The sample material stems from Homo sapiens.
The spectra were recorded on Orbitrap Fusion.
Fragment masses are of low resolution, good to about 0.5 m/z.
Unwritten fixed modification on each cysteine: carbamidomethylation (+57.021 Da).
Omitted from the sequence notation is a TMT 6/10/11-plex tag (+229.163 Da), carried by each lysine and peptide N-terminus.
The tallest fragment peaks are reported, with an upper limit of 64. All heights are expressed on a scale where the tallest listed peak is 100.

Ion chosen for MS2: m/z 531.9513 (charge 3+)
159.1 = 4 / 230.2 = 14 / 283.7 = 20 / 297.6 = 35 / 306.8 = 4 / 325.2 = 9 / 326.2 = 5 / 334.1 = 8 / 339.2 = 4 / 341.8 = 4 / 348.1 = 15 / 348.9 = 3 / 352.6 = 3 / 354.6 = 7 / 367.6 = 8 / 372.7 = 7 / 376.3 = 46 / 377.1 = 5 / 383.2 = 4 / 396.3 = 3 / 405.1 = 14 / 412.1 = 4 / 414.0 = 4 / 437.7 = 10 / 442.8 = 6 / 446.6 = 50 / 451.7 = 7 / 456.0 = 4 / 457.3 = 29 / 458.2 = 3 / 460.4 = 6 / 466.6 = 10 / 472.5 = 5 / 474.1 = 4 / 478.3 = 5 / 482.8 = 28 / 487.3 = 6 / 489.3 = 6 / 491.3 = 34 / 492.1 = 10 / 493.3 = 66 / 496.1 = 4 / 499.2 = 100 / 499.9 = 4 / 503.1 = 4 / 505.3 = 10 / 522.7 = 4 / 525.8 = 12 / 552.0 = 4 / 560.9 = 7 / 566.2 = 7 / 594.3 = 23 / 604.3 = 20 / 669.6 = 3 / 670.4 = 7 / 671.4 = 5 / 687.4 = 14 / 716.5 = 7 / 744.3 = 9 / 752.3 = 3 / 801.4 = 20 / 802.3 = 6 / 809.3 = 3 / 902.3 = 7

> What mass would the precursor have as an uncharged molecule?
The m/z less the proton mass (1.00728), all multiplied by 3, is 1592.832 Da.

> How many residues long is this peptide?
Residue count: 11.

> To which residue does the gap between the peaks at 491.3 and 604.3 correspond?
The residue matching the gap of 113.0 is leucine or isoleucine (L/I), residue mass 113.1.

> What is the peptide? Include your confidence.
GLGHTGGT(ph)LDK, 0.99

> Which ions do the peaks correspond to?
297.6,b4^2
348.1,b5^2
367.6,b6-H2O^2
372.7,y5-H3PO4^2
376.3,y1
405.1,b7^2
446.6,b8-H3PO4^2
451.7,y7-H3PO4^2
457.3,b3
458.2,b3 13C
491.3,y2
492.1,y2 13C
499.2,precursor-H3PO4^3
594.3,b4
604.3,y3
687.4,y4-H3PO4
744.3,y5-H3PO4
752.3,b6
801.4,y6-H3PO4
802.3,y6-H3PO4 13C
809.3,b7

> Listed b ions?
b3, b4, b5, b6 and b7.